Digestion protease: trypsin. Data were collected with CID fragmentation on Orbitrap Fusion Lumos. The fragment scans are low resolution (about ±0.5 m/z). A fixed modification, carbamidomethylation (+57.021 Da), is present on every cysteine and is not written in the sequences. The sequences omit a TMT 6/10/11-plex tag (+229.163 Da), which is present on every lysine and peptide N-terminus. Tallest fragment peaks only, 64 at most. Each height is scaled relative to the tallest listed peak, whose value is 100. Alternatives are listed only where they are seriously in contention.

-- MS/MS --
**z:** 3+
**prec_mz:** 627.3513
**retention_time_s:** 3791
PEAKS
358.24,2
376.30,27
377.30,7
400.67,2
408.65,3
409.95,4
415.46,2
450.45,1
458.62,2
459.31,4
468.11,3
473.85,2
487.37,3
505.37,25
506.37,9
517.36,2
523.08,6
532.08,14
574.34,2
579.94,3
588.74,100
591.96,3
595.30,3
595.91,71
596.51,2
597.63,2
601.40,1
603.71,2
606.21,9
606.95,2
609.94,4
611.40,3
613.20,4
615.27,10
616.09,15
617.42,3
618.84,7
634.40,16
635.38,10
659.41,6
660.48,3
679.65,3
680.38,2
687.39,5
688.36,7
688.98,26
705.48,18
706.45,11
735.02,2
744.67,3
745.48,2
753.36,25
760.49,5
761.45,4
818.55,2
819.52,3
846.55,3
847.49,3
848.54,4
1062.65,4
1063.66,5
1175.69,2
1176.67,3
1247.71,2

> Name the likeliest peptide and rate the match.
QTSLTSSQLAEEK
Confidence in the match: 99%

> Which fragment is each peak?
376.30  y1
377.30  y1 isotope
459.31  b2
487.37  y2-H2O
505.37  y2
506.37  y2 isotope
517.36  y7++
532.08  b8++
588.74  b9++
611.40  y9++
615.27  b10-H2O++ or b10-NH3++
617.42  y3-NH3
634.40  y3
659.41  b4
660.48  b4 isotope
687.39  y4-H2O
705.48  y4
760.49  b5
818.55  y5
1062.65  b8
1175.69  b9